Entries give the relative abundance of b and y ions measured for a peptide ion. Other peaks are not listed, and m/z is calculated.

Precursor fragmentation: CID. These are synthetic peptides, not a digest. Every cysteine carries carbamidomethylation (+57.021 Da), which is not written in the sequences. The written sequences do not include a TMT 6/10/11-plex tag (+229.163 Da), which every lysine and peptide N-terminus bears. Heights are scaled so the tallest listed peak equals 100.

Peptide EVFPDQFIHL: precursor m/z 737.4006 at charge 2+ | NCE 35
269.1608|22 <y2>;
359.2128|3 <b1>;
382.2449|3 <y3>;
458.2812|5 <b2>;
508.7636|1 <y8++>;
529.3133|3 <y4>;
605.3496|21 <b3>;
657.3719|19 <y5>;
671.8533|100 <b9++>;
817.4293|36 <b5>;
869.4516|6 <y7>;
945.4879|17 <b6>;
1016.5200|3 <y8>;
1092.5563|25 <b7>;
1115.5884|2 <y9>;
1205.6404|79 <b8>

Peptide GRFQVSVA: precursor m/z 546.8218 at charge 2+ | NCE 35
189.1234|3 <y2>;
276.1554|2 <y3>;
287.1917|2 <b1>;
359.7135|14 <b4++>;
375.2238|1 <y4>;
409.2477|13 <b5++>;
443.2928|14 <b2>;
452.7637|100 <b6++>;
502.2979|58 <b7++>;
503.2824|25 <y5>;
590.3612|4 <b3>;
718.4198|4 <b4>;
817.4882|7 <b5>;
904.5202|13 <b6>

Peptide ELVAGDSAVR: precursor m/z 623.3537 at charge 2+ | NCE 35
175.1190|1 <y1>;
274.1874|1 <y2>;
345.2245|2 <y3>;
359.2128|21 <b1>;
432.2565|100 <y4>;
444.2509|4 <y9++>;
472.2969|20 <b2>;
547.2834|4 <y5>;
571.3653|32 <b3>;
604.3049|11 <y6>;
642.4024|15 <b4>;
675.3420|21 <y7>;
699.4238|5 <b5>;
774.4105|20 <y8>;
814.4508|97 <b6>;
887.4945|22 <y9>;
901.4828|6 <b7>;
972.5200|17 <b8>;
1071.5884|19 <b9>

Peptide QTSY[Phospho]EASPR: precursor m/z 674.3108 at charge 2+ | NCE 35
215.6241|3 <y4++>;
272.1717|8 <y2>;
358.2288|5 <b1>;
359.2037|7 <y3>;
430.2408|8 <y4>;
445.1762|100 <y7++>;
459.2765|2 <b2>;
495.7000|2 <y8++>;
546.3085|3 <b3>;
559.2834|17 <y5>;
789.3381|1 <b4>;
802.3131|3 <y6>;
889.3452|2 <y7>;
918.3807|9 <b5>;
989.4178|3 <b6>;
990.3928|9 <y8>;
1076.4498|6 <b7>;
1173.5027|5 <b8>

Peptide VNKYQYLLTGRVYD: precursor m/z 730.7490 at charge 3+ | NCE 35
297.1081|3 <y2>;
329.2386|9 <b1>;
400.7733|17 <b3++>;
443.2816|5 <b2>;
468.7611|14 <y8++>;
482.3050|27 <b4++>;
546.3343|78 <b5++>;
550.2928|5 <y9++>;
552.2776|5 <y4>;
609.2991|19 <y5>;
614.3220|38 <y10++>;
627.8660|97 <b6++>;
684.4080|100 <b7++>;
695.8537|8 <y11++>;
710.3468|68 <y6>;
740.9500|36 <b8++>;
791.4739|26 <b9++>;
800.5394|3 <b3>;
819.9846|6 <b10++>;
823.4308|36 <y7>;
874.4827|12 <y12++>;
898.0352|6 <b11++>;
931.5042|58 <y13++>;
936.5149|23 <y8>;
947.5694|6 <b12++>;
963.6028|4 <b4>;
1029.1011|3 <b13++>;
1099.5782|30 <y9>;
1227.6368|6 <y10>;
1390.7002|6 <y11>

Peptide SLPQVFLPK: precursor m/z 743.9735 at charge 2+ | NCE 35
317.2022|24 <b1>;
376.2757|21 <y1>;
416.7783|1 <y5++>;
430.2863|42 <b2>;
473.3285|100 <y2>;
527.3391|2 <b3>;
529.3340|2 <y7++>;
585.8760|6 <y8++>;
586.4125|18 <y3>;
655.3976|21 <b4>;
733.4810|20 <y4>;
754.4661|17 <b5>;
832.5494|11 <y5>;
901.5345|34 <b6>;
960.6080|4 <y6>;
1014.6185|51 <b7>;
1057.6608|71 <y7>;
1111.6713|4 <b8>;
1170.7448|6 <y8>

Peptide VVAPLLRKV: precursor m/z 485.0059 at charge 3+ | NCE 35
316.2263|3 <y3++>;
329.2386|22 <b1>;
372.7683|8 <y4++>;
428.3070|23 <b2>;
429.3103|5 <y5++>;
475.3441|42 <y2>;
477.8367|8 <y6++>;
489.8367|26 <b7++>;
499.3441|100 <b3>;
513.3553|29 <y7++>;
562.8895|64 <y8++>;
596.3969|4 <b4>;
631.4453|3 <y3>;
709.4810|54 <b5>;
744.5293|1 <y4>;
822.5651|8 <b6>;
954.6661|9 <y6>;
1025.7032|3 <y7>;
1124.7717|2 <y8>

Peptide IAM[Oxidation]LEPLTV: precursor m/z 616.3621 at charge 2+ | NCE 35
219.1339|5 <y2>;
429.2708|46 <y4>;
558.3134|100 <y5>;
674.4108|2 <b4>;
803.4534|75 <b5>;
1013.5903|17 <b7>